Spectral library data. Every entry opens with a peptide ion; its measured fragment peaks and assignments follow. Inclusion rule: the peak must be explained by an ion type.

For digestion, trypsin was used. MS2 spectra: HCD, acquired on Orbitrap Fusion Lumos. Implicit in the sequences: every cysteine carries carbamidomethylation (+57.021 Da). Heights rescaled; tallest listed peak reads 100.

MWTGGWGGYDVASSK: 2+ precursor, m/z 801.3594
mz:1284.591 ab:24 y13
mz:1266.580 ab:3 y13-H2O
mz:1183.543 ab:19 y12
mz:1126.521 ab:10 y11
mz:1069.499 ab:11 y10
mz:883.419 ab:46 y9
mz:865.403 ab:4 y9-H2O
mz:826.397 ab:15 y8
mz:769.376 ab:7 y7
mz:719.300 ab:3 b6
mz:691.304 ab:2 a6
mz:606.312 ab:14 y6
mz:535.255 ab:2 y10^2
mz:533.218 ab:4 b5
mz:515.206 ab:2 b5-H2O
mz:505.225 ab:2 a5
mz:491.284 ab:23 y5
mz:473.274 ab:2 y5-H2O
mz:458.188 ab:2 b4-H2O
mz:419.177 ab:7 b3
mz:402.179 ab:5 WTGG internal
mz:393.142 ab:9 GGYD internal
mz:392.215 ab:31 y4
mz:374.206 ab:3 y4-H2O
mz:373.171 ab:2 DVAS internal
mz:358.153 ab:3 GGWG internal
mz:336.120 ab:3 GYD internal
mz:321.178 ab:23 y3
mz:318.128 ab:36 b2
mz:303.167 ab:2 y3-H2O
mz:301.131 ab:5 GGW internal
mz:300.118 ab:2 b2-H2O
mz:290.133 ab:100 a2
mz:288.135 ab:5 WT internal
mz:286.141 ab:2 DVA internal
mz:279.099 ab:2 YD internal
mz:270.125 ab:2 WT-H2O internal
mz:260.140 ab:2 WT-CO internal
mz:244.109 ab:5 GW internal
mz:234.146 ab:12 y2
mz:216.134 ab:3 y2-H2O
mz:216.114 ab:4 GW-CO internal
mz:216.099 ab:5 TGG internal
mz:198.088 ab:3 TGG-H2O internal
mz:159.092 ab:47 immonium W
mz:159.077 ab:5 TG internal
mz:147.113 ab:7 y1
mz:136.076 ab:5 immonium Y
mz:130.087 ab:3 y1-NH3
mz:129.103 ab:6 y1-H2O
Match confidence: firm

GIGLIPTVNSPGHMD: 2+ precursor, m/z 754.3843
mz:1167.550 ab:11 y11
mz:1054.464 ab:90 y10
mz:1037.444 ab:18 y10-NH3
mz:1036.452 ab:16 y10-H2O
mz:957.411 ab:11 y9
mz:939.403 ab:3 y9-H2O
mz:856.362 ab:13 y8
mz:757.294 ab:19 y7
mz:740.266 ab:5 y7-NH3
mz:739.280 ab:4 y7-H2O
mz:643.251 ab:25 y6
mz:625.244 ab:4 y6-H2O
mz:556.219 ab:93 y5
mz:538.208 ab:9 y5-H2O
mz:527.735 ab:8 y10^2
mz:499.252 ab:8 PTVNS internal
mz:459.166 ab:7 y4
mz:454.303 ab:5 b5
mz:426.308 ab:25 a5
mz:423.181 ab:13 PGHM internal
mz:412.219 ab:5 PTVN internal
mz:402.145 ab:22 y3
mz:379.173 ab:6 SPGH internal
mz:341.219 ab:80 b4
mz:313.224 ab:94 a4
mz:292.141 ab:18 PGH internal
mz:284.197 ab:10 IGL internal
mz:269.107 ab:5 HM internal
mz:265.086 ab:4 y2
mz:228.135 ab:100 b3
mz:201.124 ab:5 TV internal
mz:199.108 ab:10 PT internal
mz:195.088 ab:3 GH internal
mz:183.113 ab:3 TV-H2O internal
mz:181.097 ab:6 PT-H2O internal
mz:173.129 ab:5 TV-CO internal
mz:171.113 ab:34 b2
mz:143.118 ab:42 a2
Match confidence: firm

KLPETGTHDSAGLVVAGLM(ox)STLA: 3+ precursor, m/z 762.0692
mz:1576.831 ab:5 b16
mz:1505.791 ab:12 b15
mz:1406.733 ab:11 b14
mz:1307.663 ab:11 b13
mz:1194.581 ab:6 b12
mz:1137.557 ab:5 b11
mz:979.490 ab:3 b9
mz:873.974 ab:16 b18^2
mz:817.432 ab:79 b17^2
mz:808.926 ab:5 b17-NH3^2
mz:808.428 ab:3 b17-H2O^2
mz:788.922 ab:22 b16^2
mz:753.403 ab:42 b15^2
mz:703.868 ab:100 b14^2
mz:694.863 ab:5 b14-H2O^2
mz:654.334 ab:77 b13^2
mz:645.828 ab:4 b13-NH3^2
mz:645.334 ab:4 b13-H2O^2
mz:597.792 ab:34 b12^2
mz:569.282 ab:5 b11^2
mz:560.277 ab:4 b11-H2O^2
mz:389.186 ab:18 AGLM(ox) internal
mz:341.219 ab:5 AGLV internal
mz:318.148 ab:11 GLM(ox) internal
mz:261.126 ab:6 LM(ox) internal
mz:242.187 ab:12 b2
mz:242.150 ab:9 AGL internal
mz:235.075 ab:8 M(ox)S internal
mz:231.098 ab:5 ET internal
mz:228.135 ab:10 VAG internal
mz:227.103 ab:4 PE internal
mz:224.176 ab:3 b2-H2O
mz:217.065 ab:20 M(ox)S-H2O internal
mz:215.139 ab:9 TL internal
mz:203.139 ab:22 y2
mz:203.103 ab:3 ET-CO internal
mz:197.129 ab:3 TL-H2O internal
mz:187.145 ab:11 TL-CO internal
mz:171.113 ab:10 GL internal
mz:143.118 ab:8 GL-CO internal
Match confidence: firm